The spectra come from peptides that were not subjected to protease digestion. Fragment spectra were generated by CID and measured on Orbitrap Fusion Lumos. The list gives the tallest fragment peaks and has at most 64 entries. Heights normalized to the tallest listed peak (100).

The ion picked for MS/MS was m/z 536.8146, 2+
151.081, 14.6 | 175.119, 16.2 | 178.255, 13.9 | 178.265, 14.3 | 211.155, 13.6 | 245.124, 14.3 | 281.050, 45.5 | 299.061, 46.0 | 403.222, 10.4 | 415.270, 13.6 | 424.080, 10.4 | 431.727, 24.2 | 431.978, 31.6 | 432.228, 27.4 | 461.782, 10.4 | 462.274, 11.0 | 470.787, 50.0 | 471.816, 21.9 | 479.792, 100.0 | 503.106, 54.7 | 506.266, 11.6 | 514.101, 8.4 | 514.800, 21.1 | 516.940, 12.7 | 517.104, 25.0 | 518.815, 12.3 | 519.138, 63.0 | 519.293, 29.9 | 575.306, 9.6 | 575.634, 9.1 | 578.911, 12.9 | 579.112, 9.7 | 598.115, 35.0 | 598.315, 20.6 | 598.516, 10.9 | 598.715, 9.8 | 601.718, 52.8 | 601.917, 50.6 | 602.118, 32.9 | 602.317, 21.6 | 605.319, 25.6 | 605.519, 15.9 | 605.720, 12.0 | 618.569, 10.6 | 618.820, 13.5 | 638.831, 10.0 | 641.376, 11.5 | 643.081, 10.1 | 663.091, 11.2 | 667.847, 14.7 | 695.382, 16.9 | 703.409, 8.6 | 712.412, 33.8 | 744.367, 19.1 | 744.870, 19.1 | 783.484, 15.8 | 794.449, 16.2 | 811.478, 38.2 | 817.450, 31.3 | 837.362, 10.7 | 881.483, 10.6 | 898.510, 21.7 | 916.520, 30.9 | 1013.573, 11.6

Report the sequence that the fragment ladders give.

The precursor is at m/z 536.8146, its charge is 2+, and its neutral mass is 1071.615 Da.

The y ladder begins at 19.018 (water plus a proton) and is read from the C-terminus:
y1 175.119: +156.101 = R
y(n) 703.409: +528.290 = residues not identified by this step
y(n) 817.450: +114.041 = N
y(n) 916.520: +99.070 = V
What is left from the last y ion to MH+: 156.10 = R

Series: b; read from: N-terminus; start: a proton (1.007):
b(n) 641.376: +640.369 = residues not identified by this step
b(n) 712.412: +71.036 = A
b(n) 811.478: +99.066 = V
b(n) 898.510: +87.032 = S
What remains between the final b ion and the whole peptide (MH+, less water)? 156.10 = R

b 641.376 plus y 703.409 differs from the neutral mass plus two protons by 271.16 = residues not identified by this step

These steps get as far as RVN[gap 271.16]AVSR, leaving the gaps open.

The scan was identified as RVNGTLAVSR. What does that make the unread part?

- GTL: calculated 271.153, observed 271.16
Calculated mass 1071.615 Da; observed 1071.615 Da.

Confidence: 0.99
Assigned peaks: [(175.119, "y1"), (245.124, "y2-NH3"), (641.376, "b6"), (695.382, "b7-NH3"), (703.409, "y7"), (712.412, "b7"), (783.484, "a8"), (794.449, "b8-NH3"), (811.478, "b8"), (817.450, "y8"), (881.483, "b9-NH3"), (898.510, "b9"), (916.520, "y9")]